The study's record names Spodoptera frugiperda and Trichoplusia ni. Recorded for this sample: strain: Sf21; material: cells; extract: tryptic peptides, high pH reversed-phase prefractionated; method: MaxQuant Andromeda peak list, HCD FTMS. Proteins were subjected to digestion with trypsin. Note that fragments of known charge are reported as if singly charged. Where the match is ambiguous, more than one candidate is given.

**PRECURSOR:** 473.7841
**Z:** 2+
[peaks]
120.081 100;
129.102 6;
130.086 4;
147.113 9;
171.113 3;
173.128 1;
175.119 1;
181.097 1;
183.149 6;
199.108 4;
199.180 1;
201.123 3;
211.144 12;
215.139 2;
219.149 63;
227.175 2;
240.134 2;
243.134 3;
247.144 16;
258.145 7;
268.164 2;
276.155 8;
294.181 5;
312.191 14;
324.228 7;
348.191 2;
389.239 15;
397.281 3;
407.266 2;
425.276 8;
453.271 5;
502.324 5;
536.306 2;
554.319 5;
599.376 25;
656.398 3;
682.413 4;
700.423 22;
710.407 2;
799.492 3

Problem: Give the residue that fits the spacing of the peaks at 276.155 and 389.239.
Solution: The separation is 113.084, consistent with leucine or isoleucine (L/I) at residue mass 113.084.

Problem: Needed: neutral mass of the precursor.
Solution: Neutral mass: 945.554 Da; formula: (m/z − 1.00728) × 2.

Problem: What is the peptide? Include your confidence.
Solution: FVTPLLEK
Probability: 0.99
Alternative assignments: none

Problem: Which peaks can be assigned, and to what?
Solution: immonium F (120.081); a2 (219.149); y5 (599.376); y6 (700.423); b2 (247.144); y3 (389.239); int(TPL) (312.191); int(PL) (211.144); y1 (147.113); y2 (276.155); int(TPLL) (425.276); int(PLL) (324.228); y2-H2O (258.145); int(PL-CO) (183.149); y1-H2O (129.102); int(PLLE) (453.271); y4 (502.324); int(TPL-H2O) (294.181); y1-NH3 (130.086); int(TP) (199.108); y6-H2O (682.413); int(TP-CO) (171.113); int(LE) (243.134); int(VT) (201.123); y7 (799.492); int(LL) (227.175); b3 (348.191); int(LE-CO) (215.139); int(TP-H2O) (181.097); int(LL-CO) (199.180); int(VT-CO) (173.128)